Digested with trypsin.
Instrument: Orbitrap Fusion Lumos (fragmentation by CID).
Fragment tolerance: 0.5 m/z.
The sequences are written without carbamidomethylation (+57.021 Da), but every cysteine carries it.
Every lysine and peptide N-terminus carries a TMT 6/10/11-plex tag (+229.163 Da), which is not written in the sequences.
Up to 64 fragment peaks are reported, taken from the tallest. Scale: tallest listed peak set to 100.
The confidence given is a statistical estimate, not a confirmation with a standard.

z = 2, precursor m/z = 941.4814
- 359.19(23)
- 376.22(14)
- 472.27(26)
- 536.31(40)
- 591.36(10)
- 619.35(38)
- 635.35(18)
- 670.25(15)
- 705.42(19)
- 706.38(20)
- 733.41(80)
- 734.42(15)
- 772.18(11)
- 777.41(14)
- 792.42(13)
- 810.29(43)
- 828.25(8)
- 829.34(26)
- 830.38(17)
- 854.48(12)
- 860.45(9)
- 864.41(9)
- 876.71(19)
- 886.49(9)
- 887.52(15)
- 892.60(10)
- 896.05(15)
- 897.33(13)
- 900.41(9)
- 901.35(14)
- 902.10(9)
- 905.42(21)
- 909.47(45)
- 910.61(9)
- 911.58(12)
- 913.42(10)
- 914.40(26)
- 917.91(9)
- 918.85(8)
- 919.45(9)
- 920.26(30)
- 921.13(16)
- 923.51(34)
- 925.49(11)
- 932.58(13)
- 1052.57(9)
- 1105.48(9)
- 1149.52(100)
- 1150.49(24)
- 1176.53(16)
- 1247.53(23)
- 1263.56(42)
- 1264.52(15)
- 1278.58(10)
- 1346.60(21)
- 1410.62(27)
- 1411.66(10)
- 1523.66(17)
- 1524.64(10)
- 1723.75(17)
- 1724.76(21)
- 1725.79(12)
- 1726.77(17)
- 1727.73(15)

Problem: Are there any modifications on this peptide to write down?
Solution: No reportable modification.

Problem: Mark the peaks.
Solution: y1 +K (376.22); y2 +C (536.31); y3 +V (635.35); y4 +A (706.38); y5 +A (777.41); y7 +DC (1052.57); y8 +P (1149.52); y9 +N (1263.56); y10 +F (1410.62); y11 +L (1523.66); b1 +E (359.19); b2 +L (472.27); b3 +F (619.35); b4 +N (733.41); b5 +P (830.38); b7 +DC (1105.48); b8 +A (1176.53); b9 +A (1247.53); b10 +V (1346.60); y6-H2O (919.45); a3 (591.36); a4 (705.42); precursor-H2O++ (932.58); b4 isotope (734.42); y8 isotope (1150.49); y9 isotope (1264.52); y10 isotope (1411.66); y11 isotope (1524.64)

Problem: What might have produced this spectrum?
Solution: ELFNPDCAAVCK
How sure: 0.99

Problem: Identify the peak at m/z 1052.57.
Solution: The peak at m/z 1052.57 comes from y7, that is, the last 7 residues (DCAAVCK), charge 1+.

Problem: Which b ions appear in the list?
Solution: b1, b2, b3, b4, b5, b7, b8, b9 and b10.

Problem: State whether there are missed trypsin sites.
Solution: None.

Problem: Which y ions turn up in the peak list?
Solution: y1, y2, y3, y4, y5, y7, y8, y9, y10 and y11.